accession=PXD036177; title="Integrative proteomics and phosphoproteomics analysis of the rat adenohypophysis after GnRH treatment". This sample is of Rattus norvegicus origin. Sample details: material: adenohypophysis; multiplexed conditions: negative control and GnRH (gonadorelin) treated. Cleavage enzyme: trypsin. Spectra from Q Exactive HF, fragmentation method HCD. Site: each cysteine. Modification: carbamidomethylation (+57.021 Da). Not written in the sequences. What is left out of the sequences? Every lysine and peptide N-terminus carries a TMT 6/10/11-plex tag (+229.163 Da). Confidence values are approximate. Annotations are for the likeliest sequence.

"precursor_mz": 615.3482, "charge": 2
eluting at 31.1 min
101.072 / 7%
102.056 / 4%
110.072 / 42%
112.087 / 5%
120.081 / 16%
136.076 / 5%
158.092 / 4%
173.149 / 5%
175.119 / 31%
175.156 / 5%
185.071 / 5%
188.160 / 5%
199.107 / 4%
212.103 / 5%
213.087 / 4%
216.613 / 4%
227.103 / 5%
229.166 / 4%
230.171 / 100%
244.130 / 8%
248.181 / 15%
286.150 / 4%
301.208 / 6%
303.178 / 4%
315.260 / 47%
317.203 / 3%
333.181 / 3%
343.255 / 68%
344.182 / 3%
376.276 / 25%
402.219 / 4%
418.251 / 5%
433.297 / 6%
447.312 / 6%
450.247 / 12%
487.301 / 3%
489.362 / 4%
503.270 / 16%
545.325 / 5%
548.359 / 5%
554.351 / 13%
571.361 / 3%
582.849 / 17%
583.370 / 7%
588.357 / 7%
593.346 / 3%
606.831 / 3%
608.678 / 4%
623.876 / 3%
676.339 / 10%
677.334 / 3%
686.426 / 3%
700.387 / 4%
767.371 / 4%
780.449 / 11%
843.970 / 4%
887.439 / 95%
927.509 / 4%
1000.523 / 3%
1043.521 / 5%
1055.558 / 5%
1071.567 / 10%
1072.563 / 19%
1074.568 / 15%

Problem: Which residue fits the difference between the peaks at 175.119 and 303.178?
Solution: A difference of 128.059 is observed; it matches glutamine (Q), residue mass 128.059.

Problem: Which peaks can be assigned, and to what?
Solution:
175.119: y1 +R
303.178: y2 +Q
450.247: y3 +F
676.339: y5 +PE
887.439: y7 +PN
343.255: b1 +I
554.351: b3 +PN
780.449: b5 +PE
927.509: b6 +F
158.092: y1-NH3
286.150: y2-NH3
315.260: a1
606.831: p-NH3++
199.107: int(PE-CO)
212.103: int(PN)
227.103: int(PE)
101.072: immonium Q
102.056: immonium E
112.087: immonium R-NH3
120.081: immonium F
230.171: tag ion

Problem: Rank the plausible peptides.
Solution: IPNPEFQR
Match confidence: 0.98

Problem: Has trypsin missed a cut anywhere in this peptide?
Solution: The peptide contains none.